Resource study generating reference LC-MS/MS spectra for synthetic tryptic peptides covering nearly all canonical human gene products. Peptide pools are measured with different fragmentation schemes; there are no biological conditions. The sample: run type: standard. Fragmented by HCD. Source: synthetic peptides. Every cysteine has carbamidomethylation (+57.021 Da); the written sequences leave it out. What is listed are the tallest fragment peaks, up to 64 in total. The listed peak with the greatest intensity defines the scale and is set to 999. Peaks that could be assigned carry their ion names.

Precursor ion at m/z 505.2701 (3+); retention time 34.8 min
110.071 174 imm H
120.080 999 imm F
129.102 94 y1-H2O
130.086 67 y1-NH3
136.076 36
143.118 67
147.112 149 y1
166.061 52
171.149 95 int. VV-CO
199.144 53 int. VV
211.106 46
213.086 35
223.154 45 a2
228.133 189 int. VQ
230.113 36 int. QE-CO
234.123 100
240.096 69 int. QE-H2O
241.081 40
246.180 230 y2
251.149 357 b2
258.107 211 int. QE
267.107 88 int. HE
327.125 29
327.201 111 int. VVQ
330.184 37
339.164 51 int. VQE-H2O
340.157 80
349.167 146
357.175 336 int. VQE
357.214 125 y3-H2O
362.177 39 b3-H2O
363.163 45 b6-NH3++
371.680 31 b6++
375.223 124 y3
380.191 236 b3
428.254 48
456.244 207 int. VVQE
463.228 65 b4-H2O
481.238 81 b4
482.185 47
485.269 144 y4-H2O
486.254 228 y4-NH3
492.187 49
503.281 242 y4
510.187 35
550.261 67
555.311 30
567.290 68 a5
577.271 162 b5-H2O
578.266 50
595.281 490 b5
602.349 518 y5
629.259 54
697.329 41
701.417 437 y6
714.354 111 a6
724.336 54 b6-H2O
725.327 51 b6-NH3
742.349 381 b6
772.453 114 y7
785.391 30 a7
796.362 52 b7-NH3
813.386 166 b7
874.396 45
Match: LHETNFAVVQEVK (confidence 99%)
PTMs: none
Elemental formula: C68H108N18O21
Calculated mass: 1512.7936 Da
Precursor mass error: -3.4 ppm
Explained intensity: 87%
Precursor neutral mass: 1512.788 Da
Residues whose order the peaks leave open: L1-H2